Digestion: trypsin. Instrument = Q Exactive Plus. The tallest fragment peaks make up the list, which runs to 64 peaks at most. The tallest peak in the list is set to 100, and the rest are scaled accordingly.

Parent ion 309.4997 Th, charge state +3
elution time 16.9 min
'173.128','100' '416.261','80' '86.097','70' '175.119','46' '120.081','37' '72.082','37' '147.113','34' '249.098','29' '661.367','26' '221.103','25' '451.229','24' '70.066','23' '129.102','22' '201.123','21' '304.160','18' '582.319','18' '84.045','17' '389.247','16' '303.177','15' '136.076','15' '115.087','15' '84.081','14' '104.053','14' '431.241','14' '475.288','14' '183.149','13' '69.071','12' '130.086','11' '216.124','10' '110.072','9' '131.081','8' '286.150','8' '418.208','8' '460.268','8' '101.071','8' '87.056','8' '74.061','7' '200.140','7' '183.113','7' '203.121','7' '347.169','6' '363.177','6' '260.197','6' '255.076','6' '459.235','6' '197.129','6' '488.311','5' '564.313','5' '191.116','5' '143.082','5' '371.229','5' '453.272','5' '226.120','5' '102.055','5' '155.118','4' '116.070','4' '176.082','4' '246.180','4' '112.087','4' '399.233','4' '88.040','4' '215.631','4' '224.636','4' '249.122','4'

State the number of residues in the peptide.
The peptide has 7 residues.

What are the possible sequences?
#1 QHPIFER, probability 99%

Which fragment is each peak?
mz,ion
86.097,Imm-L/I
175.119,y1
120.081,Imm-F
249.098,b2-NH3
661.367,y5
451.229,y3
70.066,Imm-P
304.160,y2
84.045,Imm-E-H2O
110.072,Imm-H
286.150,y2-H2O
101.071,a1
363.177,b3
459.235,b4-NH3
564.313,y4
226.120,y3²⁺
102.055,Imm-E
112.087,Imm-R-NH3

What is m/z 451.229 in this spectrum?
The signal at m/z 451.229 corresponds to y3, namely the last 3 residues (FER), charge 1+.

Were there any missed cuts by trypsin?
No missed sites.

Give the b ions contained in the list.
b3.

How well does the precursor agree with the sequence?
The m/z calculates to 309.4996, so the error is +0.3 ppm.